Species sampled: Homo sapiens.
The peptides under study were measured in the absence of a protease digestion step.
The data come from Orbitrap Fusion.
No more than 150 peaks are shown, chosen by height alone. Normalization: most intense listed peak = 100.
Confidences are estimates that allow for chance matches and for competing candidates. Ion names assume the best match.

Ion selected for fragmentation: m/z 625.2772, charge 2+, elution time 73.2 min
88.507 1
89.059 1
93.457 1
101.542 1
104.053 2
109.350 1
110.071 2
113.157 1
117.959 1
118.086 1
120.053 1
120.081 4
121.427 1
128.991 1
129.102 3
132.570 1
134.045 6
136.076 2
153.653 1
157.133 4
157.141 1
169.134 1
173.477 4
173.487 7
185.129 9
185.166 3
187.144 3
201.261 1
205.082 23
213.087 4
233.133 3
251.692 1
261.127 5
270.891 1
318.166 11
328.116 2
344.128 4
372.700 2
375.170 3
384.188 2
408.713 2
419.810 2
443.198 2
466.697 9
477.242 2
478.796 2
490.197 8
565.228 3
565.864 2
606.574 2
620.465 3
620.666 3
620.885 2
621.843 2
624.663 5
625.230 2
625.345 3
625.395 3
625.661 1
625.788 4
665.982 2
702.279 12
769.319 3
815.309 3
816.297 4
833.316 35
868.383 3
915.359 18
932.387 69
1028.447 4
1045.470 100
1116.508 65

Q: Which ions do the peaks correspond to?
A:
mz,ion
1045.470,b_9
932.387,b_8
1116.508,b_10
833.316,b_7
205.082,y_2
915.359,b_8-NH3
702.279,b_6
318.166,y_3
185.129,internal-LA
490.197,b_4
134.045,y_1
261.127,b_2
213.087,internal-DP
344.128,internal-PDM
816.297,b_7-NH3
157.133,internal-LA-CO
1028.447,b_9-NH3
233.133,a_2
375.170,b_3
868.383,b_8-CH4SO
815.309,b_7-H2O
769.319,b_7-CH4SO
104.053,imm M
443.198,internal-PDMV
328.116,internal-DPD

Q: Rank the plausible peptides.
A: M[Oxidation]LNDPDMVLAD
Assignment confidence: 0.99

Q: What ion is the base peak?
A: The peak at m/z 1045.470 is the ion b_9, which here means the first 9 residues (MLNDPDMVL), charge 1+.

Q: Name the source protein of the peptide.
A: CREB-regulated transcription coactivator 1 (CRTC1, Q6UUV9), residues 612 to 622.

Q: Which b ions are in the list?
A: b2, b3, b4, b6, b7, b8, b9 and b10.